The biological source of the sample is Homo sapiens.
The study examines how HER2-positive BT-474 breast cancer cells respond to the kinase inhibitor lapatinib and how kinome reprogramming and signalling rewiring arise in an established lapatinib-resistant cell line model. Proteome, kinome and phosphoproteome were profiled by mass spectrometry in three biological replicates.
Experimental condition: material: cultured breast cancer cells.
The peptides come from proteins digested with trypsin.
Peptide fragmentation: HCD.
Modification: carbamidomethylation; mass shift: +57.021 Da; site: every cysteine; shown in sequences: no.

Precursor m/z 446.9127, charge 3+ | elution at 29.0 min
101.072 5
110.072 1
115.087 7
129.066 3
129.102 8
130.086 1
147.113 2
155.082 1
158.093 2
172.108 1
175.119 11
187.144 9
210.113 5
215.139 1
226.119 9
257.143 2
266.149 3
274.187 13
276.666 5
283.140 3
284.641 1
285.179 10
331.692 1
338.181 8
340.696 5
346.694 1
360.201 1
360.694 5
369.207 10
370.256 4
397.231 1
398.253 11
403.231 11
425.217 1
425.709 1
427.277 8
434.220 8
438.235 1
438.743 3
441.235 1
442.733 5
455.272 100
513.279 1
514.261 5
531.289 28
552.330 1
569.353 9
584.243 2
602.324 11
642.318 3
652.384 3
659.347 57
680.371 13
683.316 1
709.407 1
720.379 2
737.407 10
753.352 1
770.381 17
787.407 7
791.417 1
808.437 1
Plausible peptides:
1. RLGAGPQGAQEVR (very high)
Molecular formula: C55H95N21O18
Mass error: -0.1 ppm
Matched intensity: 80%
Protein match: Ribosomal protein S6 kinase alpha-4 (RPS6KA4, O75676)
Position in protein: 284-296
Protein's organism: Homo sapiens
Precursor neutral mass: 1337.716 Da
Order not shown by the fragments: R1-A4
Peak labels: {"b(5)": 455.272, "y(6)": 659.347, "y(4)": 531.289, "y(7)-17": 770.381, "y(2)": 274.187, "b(4)": 398.253, "y(3)": 403.231, "y(5)": 602.324, "y(1)": 175.119, "b(8)": 737.407, "b(8)^2+": 369.207, "int(PQ)": 226.119, "a(5)": 427.277, "y(8)-17^2+": 434.220, "y(7)": 787.407, "immonium Q": 101.072, "y(4)-17": 514.261, "b(6)^2+": 276.666, "y(8)^2+": 442.733, "b(7)^2+": 340.696, "b(8)-17^2+": 360.694, "a(4)": 370.256, "int(GPQ)": 283.140, "y(4)^2+": 266.149, "int(GA)": 129.066, "y(6)-17": 642.318, "b(8)-17": 720.379, "y(4)-18^2+": 257.143, "y(1)-17": 158.093, "b(9)": 808.437, "b(8)-18^2+": 360.201, "int(GP)": 155.082, "b(6)": 552.330, "y(4)-18": 513.279, "parent-17^3+": 441.235, "b(7)-18^2+": 331.692, "a(8)": 709.407, "b(9)-17": 791.417}